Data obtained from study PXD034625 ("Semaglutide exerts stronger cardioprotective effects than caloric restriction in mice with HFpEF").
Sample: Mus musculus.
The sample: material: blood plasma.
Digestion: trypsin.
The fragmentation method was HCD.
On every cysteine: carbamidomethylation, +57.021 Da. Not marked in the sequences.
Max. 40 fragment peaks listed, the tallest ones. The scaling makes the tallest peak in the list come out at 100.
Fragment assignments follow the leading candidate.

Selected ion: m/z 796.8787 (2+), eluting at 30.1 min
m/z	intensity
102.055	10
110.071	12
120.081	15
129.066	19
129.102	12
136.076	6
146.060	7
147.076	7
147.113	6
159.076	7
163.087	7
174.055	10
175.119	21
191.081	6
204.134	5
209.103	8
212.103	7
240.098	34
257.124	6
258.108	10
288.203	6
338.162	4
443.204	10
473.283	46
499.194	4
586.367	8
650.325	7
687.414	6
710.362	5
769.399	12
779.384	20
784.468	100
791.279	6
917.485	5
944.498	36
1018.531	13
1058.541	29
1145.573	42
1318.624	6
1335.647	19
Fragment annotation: 175.119: y_1; 288.203: y_2; 473.283: y_4; 586.367: y_5; 687.414: y_6; 784.468: y_7; 944.498: y_8; 1058.541: y_9; 1145.573: y_10; 1335.647: y_11; 258.108: b_2; 1318.624: y_11-NH3; 240.098: b_2-H2O; 791.279: b_6-H2O; 102.055: a_1
Possible identities: {"EQW(+3.99)SNCPTIGQIR": "very likely"}
Mods: oxidation to kynurenine on W3
Formula: C66H105N21O23S
Share of listed intensity explained: 63%
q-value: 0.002
Protein: Cathepsin B (Ctsb, P10605)
Measured neutral mass: 1591.743 Da